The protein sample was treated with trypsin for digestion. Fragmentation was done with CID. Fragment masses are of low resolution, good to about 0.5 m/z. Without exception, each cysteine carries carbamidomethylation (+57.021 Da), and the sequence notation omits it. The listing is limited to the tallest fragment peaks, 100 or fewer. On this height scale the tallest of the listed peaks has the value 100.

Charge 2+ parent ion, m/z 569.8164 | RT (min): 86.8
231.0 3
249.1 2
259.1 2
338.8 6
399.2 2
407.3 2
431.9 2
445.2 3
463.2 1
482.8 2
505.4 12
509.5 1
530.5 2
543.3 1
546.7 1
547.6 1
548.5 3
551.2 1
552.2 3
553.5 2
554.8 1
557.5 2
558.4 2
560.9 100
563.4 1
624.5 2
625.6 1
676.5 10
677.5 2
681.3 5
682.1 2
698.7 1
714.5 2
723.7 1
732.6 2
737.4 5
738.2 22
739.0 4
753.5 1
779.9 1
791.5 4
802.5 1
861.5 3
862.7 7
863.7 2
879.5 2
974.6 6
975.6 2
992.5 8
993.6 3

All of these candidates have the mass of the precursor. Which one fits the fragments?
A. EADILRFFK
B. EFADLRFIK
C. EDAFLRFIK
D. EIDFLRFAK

EFADLRFIK (B). Matches among the b and y ions: 3 for A, 12 for B, 9 for C and 2 for D.

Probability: 99%
Labelled peaks: [(676.5, "y5"), (338.8, "y5^2+"), (791.5, "y6"), (862.7, "y7"), (505.4, "y8^2+"), (463.2, "b4"), (879.5, "b7"), (992.5, "b8"), (445.2, "b4-18"), (714.5, "b6-18"), (861.5, "b7-18"), (974.6, "b8-18"), (249.1, "a2"), (560.9, "precursor-18^2+"), (677.5, "y5 M+1"), (863.7, "y7 M+1"), (993.6, "b8 M+1")]